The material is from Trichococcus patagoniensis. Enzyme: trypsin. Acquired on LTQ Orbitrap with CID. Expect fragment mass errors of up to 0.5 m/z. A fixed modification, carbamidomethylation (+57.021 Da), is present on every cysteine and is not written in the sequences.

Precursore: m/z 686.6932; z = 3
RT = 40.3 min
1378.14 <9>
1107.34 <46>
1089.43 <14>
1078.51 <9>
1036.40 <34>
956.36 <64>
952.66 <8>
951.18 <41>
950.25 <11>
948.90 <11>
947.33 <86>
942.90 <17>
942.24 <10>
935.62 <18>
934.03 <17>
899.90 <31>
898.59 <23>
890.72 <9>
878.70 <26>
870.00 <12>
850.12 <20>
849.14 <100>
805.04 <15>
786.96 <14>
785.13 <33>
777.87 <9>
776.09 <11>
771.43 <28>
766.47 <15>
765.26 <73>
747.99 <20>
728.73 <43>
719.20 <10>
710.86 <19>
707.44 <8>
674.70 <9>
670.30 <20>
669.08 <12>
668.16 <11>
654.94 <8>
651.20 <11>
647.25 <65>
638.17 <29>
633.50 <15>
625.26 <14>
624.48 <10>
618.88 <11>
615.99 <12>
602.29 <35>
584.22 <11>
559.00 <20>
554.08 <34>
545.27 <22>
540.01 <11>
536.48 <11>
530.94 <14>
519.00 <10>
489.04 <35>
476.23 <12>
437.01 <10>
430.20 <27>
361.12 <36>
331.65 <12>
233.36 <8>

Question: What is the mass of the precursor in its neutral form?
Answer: Computed: 2057.058 Da. Method: (m/z − 1.00728) × 3.

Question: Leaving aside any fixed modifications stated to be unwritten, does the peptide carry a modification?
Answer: None.

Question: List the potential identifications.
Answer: {"STLQKEDFSAWYIQTIK": "firm, 99%"}

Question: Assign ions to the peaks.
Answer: y3 361.12, y4 489.04, y5 602.29, y6 765.26, y7 951.18, y7 2+ 476.23, y14 2+ 878.70, y15 2+ 935.62, b4 430.20, b9 1036.40, b9 2+ 519.00, b10 1107.34, b10 2+ 554.08, b11 2+ 647.25, b12 2+ 728.73, b14 2+ 849.14, b15 2+ 899.90, b16 2+ 956.36, y5-H2O 584.22, y14-H2O 2+ 870.00, b6-NH3 670.30, b10-H2O 1089.43, b10-H2O 2+ 545.27, b11-H2O 2+ 638.17, b16-H2O 2+ 947.33, b13 2+ or b7-NH3 785.13